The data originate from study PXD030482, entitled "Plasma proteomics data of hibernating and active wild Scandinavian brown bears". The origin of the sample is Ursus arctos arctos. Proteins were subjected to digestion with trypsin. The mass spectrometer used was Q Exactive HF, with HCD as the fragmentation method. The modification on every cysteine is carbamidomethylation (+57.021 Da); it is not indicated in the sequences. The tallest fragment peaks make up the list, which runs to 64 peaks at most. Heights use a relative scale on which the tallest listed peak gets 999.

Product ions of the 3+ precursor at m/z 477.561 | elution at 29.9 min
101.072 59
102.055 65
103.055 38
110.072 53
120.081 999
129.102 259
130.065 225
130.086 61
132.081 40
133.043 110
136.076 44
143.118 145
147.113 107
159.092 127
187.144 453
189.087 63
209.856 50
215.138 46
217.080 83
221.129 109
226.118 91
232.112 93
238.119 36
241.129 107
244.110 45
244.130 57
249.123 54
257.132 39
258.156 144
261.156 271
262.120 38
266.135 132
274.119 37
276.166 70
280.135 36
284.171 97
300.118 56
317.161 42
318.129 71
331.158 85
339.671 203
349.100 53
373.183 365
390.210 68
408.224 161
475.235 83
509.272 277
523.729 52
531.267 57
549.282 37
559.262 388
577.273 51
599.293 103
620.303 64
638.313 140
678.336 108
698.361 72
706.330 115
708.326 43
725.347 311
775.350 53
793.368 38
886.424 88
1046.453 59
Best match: TRN[+0.9840]WFSETFNK, 99%
PTMs: deamidation on N3
Elemental formula: C65H91N17O20
Calculated mass: 1429.6626 Da
Matched intensity: 63%
Fragment assignments:
E immonium 102.055
F immonium 120.081
y1-H2O 129.102
y1-NH3 130.086
y1 147.113
W immonium 159.092
internal-SE-CO 189.087
internal-SE 217.080
internal-TF-CO 221.129
b2-NH3 241.129
y2-NH3 244.130
internal-TF 249.123
b2 258.156
y2 261.156
internal-FN 262.120
b4 2+ 280.135
internal-SET-H2O 300.118
internal-SET 318.129
b3 373.183
y3-H2O 390.210
y3 408.224
y4 509.272
a4 531.267
b4 559.262
y5-H2O 620.303
y5 638.313
a5 678.336
b5 706.330
y6-NH3 708.326
y6 725.347
b6-H2O 775.350
b6 793.368